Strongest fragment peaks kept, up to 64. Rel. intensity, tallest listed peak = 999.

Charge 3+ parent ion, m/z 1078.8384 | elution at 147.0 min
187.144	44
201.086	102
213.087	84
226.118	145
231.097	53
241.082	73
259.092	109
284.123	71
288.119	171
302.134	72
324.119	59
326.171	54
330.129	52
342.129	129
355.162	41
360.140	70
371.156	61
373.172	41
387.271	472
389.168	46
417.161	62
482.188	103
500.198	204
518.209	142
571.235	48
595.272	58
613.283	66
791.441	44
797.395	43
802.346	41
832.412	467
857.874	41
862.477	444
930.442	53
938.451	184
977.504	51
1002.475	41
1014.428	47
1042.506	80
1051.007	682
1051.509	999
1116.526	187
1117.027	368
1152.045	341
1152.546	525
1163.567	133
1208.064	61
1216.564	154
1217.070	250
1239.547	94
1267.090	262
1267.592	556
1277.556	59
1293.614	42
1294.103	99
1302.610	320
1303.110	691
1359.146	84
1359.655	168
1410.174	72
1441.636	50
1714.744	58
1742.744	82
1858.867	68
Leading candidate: SAEETIATEAMPQPDASWRGEDAAAFDLVR [99%]
Mods: none | Explained intensity: 89% | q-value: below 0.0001 | Species: Chlorobaculum tepidum | Observed mass: 3233.493 Da
Peak assignments:
1051.509,y19++ isotope
1303.110,y24++ isotope
1051.007,y19++
1267.592,y23++ isotope
1152.546,y21++ isotope
387.271,y3
832.412,y15++
862.477,y8
1117.027,y20++ isotope
1152.045,y21++
1302.610,y24++
1267.090,y23++
1217.070,y22++ isotope
500.198,b5-H2O
1116.526,y20++
938.451,y17++
288.119,b3
1359.655,y25++ isotope
1216.564,y22++
226.118,internal PQ
518.209,b5
1163.567,y11
342.129,internal EET-H2O
259.092,internal EE
201.086,internal AE
1294.103,y24-NH3++
213.087,internal PD
1359.146,y25++
241.082,internal EE-H2O
302.134,internal ATE
284.123,internal PDA
360.140,internal EET
1858.867,y17-NH3
613.283,b6-H2O
417.161,b4
1208.064,y22-NH3++
371.156,internal PDAS
231.097,internal ET
330.129,internal AEE
977.504,y9
389.168,a4
791.441,y7
1293.614,y24-H2O++
1002.475,y18++
373.172,internal ATEA

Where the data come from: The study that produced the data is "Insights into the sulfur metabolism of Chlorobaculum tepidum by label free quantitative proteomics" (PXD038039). The specimen is from Chlorobaculum tepidum TLS. Sample conditions: material: whole cell lysate; time: 20 hours post incubation. For digestion, trypsin was used. The fragments were produced by HCD.